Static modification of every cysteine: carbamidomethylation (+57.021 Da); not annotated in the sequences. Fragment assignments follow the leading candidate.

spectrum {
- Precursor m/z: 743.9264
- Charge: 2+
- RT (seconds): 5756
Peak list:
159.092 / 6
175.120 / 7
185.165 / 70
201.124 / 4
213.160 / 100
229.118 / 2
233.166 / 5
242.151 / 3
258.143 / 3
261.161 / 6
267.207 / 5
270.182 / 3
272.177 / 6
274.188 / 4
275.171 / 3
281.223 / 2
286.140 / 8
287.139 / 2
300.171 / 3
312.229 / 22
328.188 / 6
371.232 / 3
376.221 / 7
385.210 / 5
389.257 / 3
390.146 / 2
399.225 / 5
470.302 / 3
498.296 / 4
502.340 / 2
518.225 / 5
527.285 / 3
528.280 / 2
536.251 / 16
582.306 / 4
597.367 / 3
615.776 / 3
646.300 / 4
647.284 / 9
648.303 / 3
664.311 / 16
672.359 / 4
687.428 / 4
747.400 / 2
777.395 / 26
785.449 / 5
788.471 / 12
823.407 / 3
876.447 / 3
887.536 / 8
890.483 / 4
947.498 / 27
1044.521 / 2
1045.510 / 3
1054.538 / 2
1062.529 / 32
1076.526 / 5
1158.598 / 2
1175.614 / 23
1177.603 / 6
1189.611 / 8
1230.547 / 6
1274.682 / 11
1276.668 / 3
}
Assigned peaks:
275.171 y2+ +QK
376.221 y3+ +T
536.251 y4+ +C
664.311 y5+ +Q
777.395 y6+ +I
890.483 y7+ +I
947.498 y8+ +G
1062.529 y9+ +D
1175.614 y10+ +L
1274.682 y11+ +V
213.160 b2+ +VL
312.229 b3+ +V
597.367 b6+ +LDG
258.143 y2-NH3+
646.300 y5-H2O+
647.284 y5-NH3+
1044.521 y9-H2O+
1045.510 y9-NH3+
185.165 a2+
201.124 internal LD-CO
229.118 internal LD
242.151 internal IQ
286.140 internal LDG
328.188 internal VLD
385.210 internal VLDG
390.146 internal QCT
399.225 internal LDGI
Candidate: VLVLDGIIQCTQK (fairly high, 90%)
Calculated mass: 1485.8225 Da; Precursor error: +10.6 ppm; Backbone bonds with an ion: 10 of 12; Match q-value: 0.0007; Residues whose order the peaks leave open: V1-L2, Q12-K13
Probably mixed in: WLLEAEVSVSAER [z=2] - y1+ 175.120, b2+ 300.171, y7+ 747.400, y8+ 876.447, y10+ 1076.526, y11+ 1189.611

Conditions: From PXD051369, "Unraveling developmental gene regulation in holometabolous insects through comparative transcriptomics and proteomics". Derived from Bombyx mori. Experimental condition: material: whole animal; time: pupa, day 3 post-pupation; stage: pupa. Proteolysis: trypsin. Fragmentation by HCD; spectra measured on Orbitrap Exploris 480.